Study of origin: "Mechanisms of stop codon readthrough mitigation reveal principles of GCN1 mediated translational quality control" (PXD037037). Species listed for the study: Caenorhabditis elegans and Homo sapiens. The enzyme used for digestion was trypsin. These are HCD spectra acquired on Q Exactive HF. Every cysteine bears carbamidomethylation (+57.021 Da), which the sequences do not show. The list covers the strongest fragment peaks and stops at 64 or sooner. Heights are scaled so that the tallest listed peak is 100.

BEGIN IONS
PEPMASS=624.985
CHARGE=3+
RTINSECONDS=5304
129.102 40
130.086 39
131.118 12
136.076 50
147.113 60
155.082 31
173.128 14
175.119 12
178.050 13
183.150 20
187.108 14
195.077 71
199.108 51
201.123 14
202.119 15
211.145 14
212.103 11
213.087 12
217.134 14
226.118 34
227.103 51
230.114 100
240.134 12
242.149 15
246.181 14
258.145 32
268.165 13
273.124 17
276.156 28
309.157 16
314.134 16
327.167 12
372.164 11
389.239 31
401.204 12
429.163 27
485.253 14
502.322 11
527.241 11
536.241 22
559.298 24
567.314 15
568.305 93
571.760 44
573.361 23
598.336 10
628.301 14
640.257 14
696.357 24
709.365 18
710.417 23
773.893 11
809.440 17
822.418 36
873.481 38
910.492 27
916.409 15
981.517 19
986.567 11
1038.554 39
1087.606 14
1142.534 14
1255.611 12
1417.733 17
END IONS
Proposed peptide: TQPESDQTIYHAIIEK
Chance of being right: 0.99
Molecular formula: C82H129N21O29; Monoisotopic mass: 1871.9265 Da; Explained intensity: 46%; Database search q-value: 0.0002; Protein match: 30S ribosomal protein S15 (CELE_M02H5.8, A0A0K3AVS5); Taxon: Caenorhabditis elegans; Stretches of unproven order: T1-Q2, S5-Q7
Marked peaks:
129.10 y1-H2O
130.09 y1-NH3
136.08 immonium Y
147.11 y1
202.12 a2
212.10 b2-H2O
213.09 b2-NH3
230.11 b2
258.15 y2-H2O
276.16 y2
309.16 b3-H2O
314.13 int(PES)
327.17 b3
372.16 int(YHA)
389.24 y3
429.16 int(PESD)
485.25 int(IYHA)
502.32 y4
573.36 y5
640.26 b6-H2O
709.37 y12^2
710.42 y6
773.89 y13^2
822.42 y14^2
873.48 y7
986.57 y8
1087.61 y9
1417.73 y12